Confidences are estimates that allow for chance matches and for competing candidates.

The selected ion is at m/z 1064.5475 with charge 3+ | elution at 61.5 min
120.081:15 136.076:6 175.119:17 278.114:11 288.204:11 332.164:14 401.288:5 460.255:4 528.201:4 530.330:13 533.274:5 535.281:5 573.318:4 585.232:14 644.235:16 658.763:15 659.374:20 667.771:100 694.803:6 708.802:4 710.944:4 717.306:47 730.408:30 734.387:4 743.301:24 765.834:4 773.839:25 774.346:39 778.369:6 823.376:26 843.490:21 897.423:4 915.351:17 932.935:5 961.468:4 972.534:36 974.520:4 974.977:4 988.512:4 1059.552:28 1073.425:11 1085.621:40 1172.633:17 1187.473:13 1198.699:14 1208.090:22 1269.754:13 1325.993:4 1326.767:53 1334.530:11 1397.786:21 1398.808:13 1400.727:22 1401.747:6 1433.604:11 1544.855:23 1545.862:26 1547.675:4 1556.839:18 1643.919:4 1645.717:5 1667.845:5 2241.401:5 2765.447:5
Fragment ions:
- 120.081: imm F
- 175.119: y_1
- 288.204: y_2
- 401.288: y_3
- 530.330: y_4
- 659.374: y_5
- 730.408: y_6
- 843.490: y_7
- 972.534: y_8
- 1085.621: y_9
- 1198.699: y_10
- 1269.754: y_11
- 1326.767: y_12
- 1397.786: y_13
- 1544.855: y_14
- 1545.862: y_14 isotope
- 1643.919: y_15
Interpretation: MQEQEVGDGTNFVLVFAGALLELAEELLR, 0.99
Modifications: none; Molecular formula: C142H227N35O46S; Error: -0.4 ppm; Matched intensity: 36%; Protein's organism: Homo sapiens; Order not shown by the fragments: M1-L14

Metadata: Taxonomy: Homo sapiens. The data were collected using HCD fragmentation.